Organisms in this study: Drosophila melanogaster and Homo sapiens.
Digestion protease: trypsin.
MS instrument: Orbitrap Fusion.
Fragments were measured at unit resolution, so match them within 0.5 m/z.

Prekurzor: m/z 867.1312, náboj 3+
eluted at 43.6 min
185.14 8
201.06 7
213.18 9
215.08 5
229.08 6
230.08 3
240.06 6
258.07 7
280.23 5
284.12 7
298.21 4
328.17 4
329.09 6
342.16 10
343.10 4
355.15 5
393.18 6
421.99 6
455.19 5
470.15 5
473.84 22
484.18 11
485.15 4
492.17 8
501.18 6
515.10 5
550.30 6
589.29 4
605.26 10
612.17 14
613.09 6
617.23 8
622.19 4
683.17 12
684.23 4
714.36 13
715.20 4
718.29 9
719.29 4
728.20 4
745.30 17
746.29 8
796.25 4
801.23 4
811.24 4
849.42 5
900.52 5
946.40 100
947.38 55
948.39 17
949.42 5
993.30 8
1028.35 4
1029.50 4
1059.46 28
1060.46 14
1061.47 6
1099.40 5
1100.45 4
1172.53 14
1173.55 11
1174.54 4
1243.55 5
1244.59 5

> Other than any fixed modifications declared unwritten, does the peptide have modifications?
Negative.

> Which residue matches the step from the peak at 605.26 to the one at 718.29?
Between the peaks lies a gap of 113.03, matching leucine or isoleucine (L/I), for which the residue mass is 113.08.

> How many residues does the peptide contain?
23 amino acid residues.

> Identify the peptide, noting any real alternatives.
LVEQFGAPWAEQAIIPMILVMSR (near certain)

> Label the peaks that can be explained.
a2: 185.14
b2: 213.18
b3: 342.16
y3: 393.18
b4: 470.15
y8²⁺: 473.84
y4: 492.17
a5: 589.29
y5: 605.26
b5: 617.23
y11²⁺: 622.19
b13²⁺: 714.36
y6: 718.29
y6 isotope: 719.29
b7: 745.30
b7 isotope: 746.29
y7: 849.42
y8: 946.40
y8 isotope: 947.38
b9: 1028.35
y9: 1059.46
y9 isotope: 1060.46
b10: 1099.40
y10: 1172.53
y10 isotope: 1173.55

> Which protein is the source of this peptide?
Serine/threonine-protein phosphatase PP2A 65 kDa regulatory subunit (Pp2A-29B, P36179, Drosophila melanogaster), residues 471 to 493.